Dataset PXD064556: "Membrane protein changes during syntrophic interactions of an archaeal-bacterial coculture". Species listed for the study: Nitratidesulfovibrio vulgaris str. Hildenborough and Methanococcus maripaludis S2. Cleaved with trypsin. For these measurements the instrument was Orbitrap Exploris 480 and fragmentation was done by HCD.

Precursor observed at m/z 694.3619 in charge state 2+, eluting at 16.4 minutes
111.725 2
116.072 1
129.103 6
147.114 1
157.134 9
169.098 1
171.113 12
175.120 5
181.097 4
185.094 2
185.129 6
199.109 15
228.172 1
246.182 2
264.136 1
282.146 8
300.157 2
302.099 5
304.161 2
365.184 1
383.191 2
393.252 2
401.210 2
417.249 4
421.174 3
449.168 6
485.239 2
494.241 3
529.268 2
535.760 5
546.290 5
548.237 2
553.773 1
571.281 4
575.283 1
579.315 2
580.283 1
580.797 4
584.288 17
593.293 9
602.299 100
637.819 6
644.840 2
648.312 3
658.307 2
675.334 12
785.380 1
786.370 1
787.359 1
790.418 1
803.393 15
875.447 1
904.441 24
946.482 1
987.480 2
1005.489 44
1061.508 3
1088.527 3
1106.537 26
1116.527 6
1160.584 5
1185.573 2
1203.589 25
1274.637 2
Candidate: LAPTTTQEELER - firm, 99%
Modifications: none; Monoisotopic mass: 1386.6991 Da; Mass error: +7.3 ppm; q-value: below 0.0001; Source protein: Bifunctional protein FolD (folD, Q72F91); Residues the ladder does not order: none
Annotated peaks: 157.134 (a2), 169.098 (int AP), 171.113 (int PT-28), 175.120 (y1), 181.097 (int PT-18), 185.129 (b2), 199.109 (int PT), 282.146 (int PTT-18), 300.157 (int PTT), 304.161 (y2), 417.249 (y3), 494.241 (y8-18^2), 529.268 (y4-17), 546.290 (y4), 553.773 (y9^2), 593.293 (y10-18^2), 602.299 (y10^2), 637.819 (y11^2), 658.307 (y5-17), 675.334 (y5), 785.380 (y6-18), 786.370 (y6-17), 803.393 (y6), 904.441 (y7), 987.480 (y8-18), 1005.489 (y8), 1088.527 (y9-18), 1106.537 (y9), 1185.573 (y10-18), 1203.589 (y10), 1274.637 (y11)